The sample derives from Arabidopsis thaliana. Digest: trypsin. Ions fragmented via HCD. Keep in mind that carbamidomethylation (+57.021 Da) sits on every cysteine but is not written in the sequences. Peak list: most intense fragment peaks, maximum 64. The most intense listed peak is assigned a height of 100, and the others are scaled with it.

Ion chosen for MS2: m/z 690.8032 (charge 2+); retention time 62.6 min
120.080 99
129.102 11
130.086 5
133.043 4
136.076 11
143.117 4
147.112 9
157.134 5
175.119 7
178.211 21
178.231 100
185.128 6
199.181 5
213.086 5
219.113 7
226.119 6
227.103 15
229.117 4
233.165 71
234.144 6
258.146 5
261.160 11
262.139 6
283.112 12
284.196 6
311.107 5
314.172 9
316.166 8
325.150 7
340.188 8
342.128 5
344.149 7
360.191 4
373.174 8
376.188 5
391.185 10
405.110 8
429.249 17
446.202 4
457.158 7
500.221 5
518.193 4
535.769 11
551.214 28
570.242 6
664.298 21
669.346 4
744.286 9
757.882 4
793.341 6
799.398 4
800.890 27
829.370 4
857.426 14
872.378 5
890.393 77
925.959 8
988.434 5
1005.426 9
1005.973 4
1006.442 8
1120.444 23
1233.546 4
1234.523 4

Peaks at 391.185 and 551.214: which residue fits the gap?
The two peaks differ by 160.029; this matches cysteine (C) with carbamidomethylation, residue mass 160.031.

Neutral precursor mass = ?
Taking the proton mass 1.00728 off the m/z and then multiplying by 2 gives 1379.592 Da.

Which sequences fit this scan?
FLDDPELCEDK [0.99]

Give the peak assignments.
147.112: y1
262.139: y2
391.185: y3
551.214: y4
664.298: y5
793.341: y6
890.393: y7
1005.426: y8
1120.444: y9
1233.546: y10
261.160: b2
376.188: b3
129.102: y1-H2O
130.086: y1-NH3
373.174: y3-H2O
872.378: y7-H2O
233.165: a2
213.086: int DP
227.103: int PE
229.117: int LD
340.188: int PEL
342.128: int DPE
405.110: int CED
457.158: int DDPE
500.221: int PELC
518.193: int LCED
744.286: int PELCED
120.080: imm(F)
133.043: imm(C(cam))

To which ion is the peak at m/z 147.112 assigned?
The signal at m/z 147.112 is annotated y1: the last residue (K), charge 1+.